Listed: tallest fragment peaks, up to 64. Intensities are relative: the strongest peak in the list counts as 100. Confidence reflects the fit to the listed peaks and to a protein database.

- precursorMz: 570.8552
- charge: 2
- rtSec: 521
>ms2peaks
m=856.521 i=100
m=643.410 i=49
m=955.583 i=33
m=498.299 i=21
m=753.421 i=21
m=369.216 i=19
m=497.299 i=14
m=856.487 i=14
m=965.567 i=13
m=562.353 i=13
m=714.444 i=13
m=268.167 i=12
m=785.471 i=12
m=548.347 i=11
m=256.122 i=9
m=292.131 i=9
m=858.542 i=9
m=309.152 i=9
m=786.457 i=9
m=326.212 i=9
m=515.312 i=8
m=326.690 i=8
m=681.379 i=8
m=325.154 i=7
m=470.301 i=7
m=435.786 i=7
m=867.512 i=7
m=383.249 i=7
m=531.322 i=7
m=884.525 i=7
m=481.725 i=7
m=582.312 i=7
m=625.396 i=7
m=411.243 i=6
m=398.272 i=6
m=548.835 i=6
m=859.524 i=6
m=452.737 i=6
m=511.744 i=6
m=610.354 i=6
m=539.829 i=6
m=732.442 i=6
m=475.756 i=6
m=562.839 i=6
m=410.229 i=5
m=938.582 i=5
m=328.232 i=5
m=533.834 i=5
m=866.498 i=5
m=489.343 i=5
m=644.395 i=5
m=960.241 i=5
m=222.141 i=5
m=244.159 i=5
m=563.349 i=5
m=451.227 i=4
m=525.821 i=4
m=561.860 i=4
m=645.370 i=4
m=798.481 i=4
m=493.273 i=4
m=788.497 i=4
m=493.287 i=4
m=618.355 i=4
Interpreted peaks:
- y4, 489.343
- y6, 643.410
- y7, 714.444
- y8, 785.471
- y9, 856.521
- y10, 955.583
- b5, 498.299
- b7²⁺, 326.690
- b8, 753.421
- b9, 866.498
- y6-H2O, 625.396
- b2-NH3, 268.167
- b4-NH3, 410.229
- a3, 328.232
- a5, 470.301
Suggested sequence: [+57.0215]-KVAAAPGTLKK, favoured, 75% / K[+57.0215]VAAAPGTLKK, outside chance, 15%
The fragments leave the site open.

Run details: Sample from Rattus norvegicus. RIPA lysates of primary rat oligodendrocytes (4 days in vitro); anti-PAK1 immunoprecipitation on protein A/G magnetic beads; short SDS-PAGE, in-gel trypsin digestion, C18 StageTips; nanoElute C18 (Aurora 25 cm) on timsTOF Pro, DDA-PASEF. Recorded for this sample: material: primary oligodendrocyte culture cells; treatment: anti-PAK1 immunoprecipitation; time: 4 days in vitro; extract: PAK1 immunoprecipitate, in-gel trypsin digest. Digest: trypsin. Source instrument: timsTOF Pro.